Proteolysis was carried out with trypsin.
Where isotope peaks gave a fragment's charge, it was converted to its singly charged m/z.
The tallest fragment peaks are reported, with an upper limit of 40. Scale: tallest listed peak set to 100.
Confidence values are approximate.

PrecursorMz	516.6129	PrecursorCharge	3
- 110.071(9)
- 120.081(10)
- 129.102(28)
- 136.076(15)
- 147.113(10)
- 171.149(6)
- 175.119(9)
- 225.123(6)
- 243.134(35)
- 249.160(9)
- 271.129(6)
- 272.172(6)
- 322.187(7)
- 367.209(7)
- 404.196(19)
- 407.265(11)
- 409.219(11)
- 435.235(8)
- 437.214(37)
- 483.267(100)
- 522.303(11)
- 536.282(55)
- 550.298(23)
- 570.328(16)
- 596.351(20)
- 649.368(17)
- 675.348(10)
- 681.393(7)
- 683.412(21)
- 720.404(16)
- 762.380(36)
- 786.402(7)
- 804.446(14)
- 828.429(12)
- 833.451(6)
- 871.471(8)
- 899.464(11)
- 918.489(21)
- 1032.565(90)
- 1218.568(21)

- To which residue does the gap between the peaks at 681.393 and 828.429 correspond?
  gap=147.036; residue=methionine (M) with oxidation; residue mass=147.035

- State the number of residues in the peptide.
  A total of 14 residues.

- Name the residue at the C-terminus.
  Arginine, R.

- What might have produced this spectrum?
  - VKGPLGEM(+15.99)AITYPR - 99%

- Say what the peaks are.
  136.076 -> imm Y | 175.119 -> y1 | 272.172 -> y2 | 435.235 -> y3 | 536.282 -> y4 | 649.368 -> y5 | 681.393 -> b7 | 720.404 -> y6 | 828.429 -> b8 | 871.471 -> a9 | 899.464 -> b9